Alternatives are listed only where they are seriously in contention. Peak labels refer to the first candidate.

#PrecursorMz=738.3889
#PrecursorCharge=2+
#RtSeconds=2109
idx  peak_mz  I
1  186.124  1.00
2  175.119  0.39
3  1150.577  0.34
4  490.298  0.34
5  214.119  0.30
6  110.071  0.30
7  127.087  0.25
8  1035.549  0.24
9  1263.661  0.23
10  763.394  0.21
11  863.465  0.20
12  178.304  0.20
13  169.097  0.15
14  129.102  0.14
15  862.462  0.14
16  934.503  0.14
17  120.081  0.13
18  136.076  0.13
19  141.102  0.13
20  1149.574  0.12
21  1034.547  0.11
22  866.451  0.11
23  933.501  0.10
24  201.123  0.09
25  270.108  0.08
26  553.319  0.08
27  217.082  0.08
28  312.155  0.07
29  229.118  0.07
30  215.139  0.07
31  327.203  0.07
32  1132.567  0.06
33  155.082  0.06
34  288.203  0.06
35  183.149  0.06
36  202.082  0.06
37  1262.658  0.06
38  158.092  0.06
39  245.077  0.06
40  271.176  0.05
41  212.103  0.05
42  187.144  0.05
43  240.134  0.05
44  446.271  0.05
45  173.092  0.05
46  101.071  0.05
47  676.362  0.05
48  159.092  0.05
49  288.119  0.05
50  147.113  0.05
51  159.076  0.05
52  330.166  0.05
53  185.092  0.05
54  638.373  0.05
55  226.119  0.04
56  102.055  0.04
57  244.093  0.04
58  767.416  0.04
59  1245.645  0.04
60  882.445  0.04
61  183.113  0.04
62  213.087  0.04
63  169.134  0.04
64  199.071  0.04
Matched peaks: {"internal TA-H2O": 155.082, "y1-NH3": 158.092, "internal SA": 159.076, "internal TA": 173.092, "y1": 175.119, "a2": 186.124, "internal TI-CO": 187.144, "internal DT-H2O": 199.071, "internal ID-CO": 201.123, "b2": 214.119, "internal TI": 215.139, "internal DT": 217.082, "internal ID": 229.118, "internal DTA-H2O": 270.108, "y2-NH3": 271.176, "internal DTA": 288.119, "y2": 288.203, "internal IDT-H2O": 312.155, "b3": 327.203, "internal IDT": 330.166, "y4": 490.298, "y6": 676.362, "y7": 763.394, "y8": 862.462, "y9": 933.501, "y10": 1034.547, "y11": 1149.574, "y12": 1262.658}
Candidate sequences:
  NVIDTAVSADTTIR 99%
Monoisotopic mass: 1474.7627 Da; Error: +0.3 ppm; Cleavages seen: 10 of 13; Source protein: BRO1 domain-containing protein (O3P69_010403, A0AAW0TT00); Location: 499-512; Species: Scylla paramamosain; Measured neutral mass: 1474.763 Da

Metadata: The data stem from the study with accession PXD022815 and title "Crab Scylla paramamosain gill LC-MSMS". The analysed material came from Scylla paramamosain. Digest: trypsin. The mass spectrometer used was Orbitrap Fusion Lumos, with HCD as the fragmentation method.